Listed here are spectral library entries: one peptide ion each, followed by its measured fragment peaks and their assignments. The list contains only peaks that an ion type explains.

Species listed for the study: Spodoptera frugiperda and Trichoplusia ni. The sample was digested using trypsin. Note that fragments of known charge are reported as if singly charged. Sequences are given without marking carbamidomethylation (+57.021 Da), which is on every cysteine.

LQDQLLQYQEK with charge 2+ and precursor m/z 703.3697
1292.645[53] [y10]
1275.622[85] [y10-NH3]
1274.639[146] [y10-H2O]
1164.591[999] [y9]
1147.562[107] [y9-NH3]
1146.576[11] [y9-H2O]
1049.568[191] [y8]
1032.540[164] [y8-NH3]
1031.551[11] [y8-H2O]
921.504[344] [y7]
904.473[26] [y7-NH3]
808.421[632] [y6]
791.387[11] [y6-NH3]
695.336[374] [y5]
678.313[184] [y5-NH3]
677.327[66] [y5-H2O]
598.320[98] [b5]
581.297[74] [b5-NH3]
580.311[30] [b5-H2O]
570.325[42] [a5]
567.277[465] [y4]
549.234[34] [int QYQE]
533.274[11] [int LQYQ]
485.236[97] [b4]
470.264[92] [int DQLL]
468.208[132] [b4-NH3]
457.241[27] [a4]
421.175[30] [int YQE]
420.188[32] [int QYQ]
404.214[143] [y3]
387.187[110] [y3-NH3]
386.204[89] [y3-H2O]
372.151[56] [int QDQ]
357.177[296] [b3]
355.235[61] [int QLL]
340.150[52] [b3-NH3]
339.165[13] [b3-H2O]
292.130[58] [int QY]
276.156[107] [y2]
258.145[87] [y2-H2O]
258.109[30] [int QE]
244.093[230] [int QD]
242.150[398] [b2]
227.176[23] [int LL]
225.124[178] [b2-NH3]
214.154[45] [a2]
199.181[12] [int LL-CO]
147.113[58] [y1]
136.075[14] [Y immonium]
130.086[30] [y1-NH3]
129.102[50] [y1-H2O]
ID confidence: 99%

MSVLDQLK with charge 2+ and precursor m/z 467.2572
802.469[999] [y7]
785.448[23] [y7-NH3]
784.456[29] [y7-H2O]
715.439[524] [y6]
616.367[668] [y5]
503.283[333] [y4]
470.260[18] [int LDQL]
456.247[30] [int VLDQ]
388.256[126] [y3]
371.229[61] [y3-NH3]
370.243[58] [y3-H2O]
357.177[227] [int LDQ]
318.149[24] [b3]
300.135[122] [b3-H2O]
260.197[82] [y2]
244.094[74] [int DQ]
229.118[66] [int LD]
219.080[192] [b2]
213.160[22] [int VL]
201.123[140] [int LD-CO]
201.070[125] [b2-H2O]
191.085[283] [a2]
187.108[57] [int SV]
185.165[25] [int VL-CO]
169.097[68] [int SV-H2O]
159.113[50] [int SV-CO]
147.113[51] [y1]
130.086[14] [y1-NH3]
129.102[24] [y1-H2O]
ID confidence: 99%